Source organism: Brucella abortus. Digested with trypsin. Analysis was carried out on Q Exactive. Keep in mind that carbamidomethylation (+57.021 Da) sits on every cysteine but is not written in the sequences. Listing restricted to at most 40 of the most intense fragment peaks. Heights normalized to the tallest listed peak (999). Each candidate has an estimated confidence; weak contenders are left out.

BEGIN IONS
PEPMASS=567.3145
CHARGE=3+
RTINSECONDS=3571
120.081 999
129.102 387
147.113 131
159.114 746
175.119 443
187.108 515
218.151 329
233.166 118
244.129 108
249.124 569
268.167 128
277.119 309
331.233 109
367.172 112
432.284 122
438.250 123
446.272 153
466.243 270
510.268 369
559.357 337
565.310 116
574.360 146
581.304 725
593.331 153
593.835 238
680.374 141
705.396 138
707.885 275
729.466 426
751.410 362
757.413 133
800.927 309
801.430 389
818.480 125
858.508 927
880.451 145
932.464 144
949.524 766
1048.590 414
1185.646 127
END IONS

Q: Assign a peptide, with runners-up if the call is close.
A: VSVGATHVMLMAATLAK [confident, 99%]

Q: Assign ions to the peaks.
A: 129.102 y1-H2O, 147.113 y1, 159.114 a2, 187.108 b2, 218.151 y2, 244.129 SVG internal, 268.167 b3-H2O, 331.233 y3, 367.172 GATH internal, 432.284 y4, 574.360 y6, 593.331 y11^2, 705.396 y7, 707.885 y14^2, 751.410 b8, 757.413 y15^2, 800.927 y16^2, 801.430 y16^2 13C, 818.480 y8, 949.524 y9, 1048.590 y10, 1185.646 y11
Probably mixed in: FEEGLLASLR, charge 2, m/z 567.81; its peaks: 175.119 y1, 277.119 b2, 446.272 y4, 559.357 y5, 729.466 y7, 858.508 y8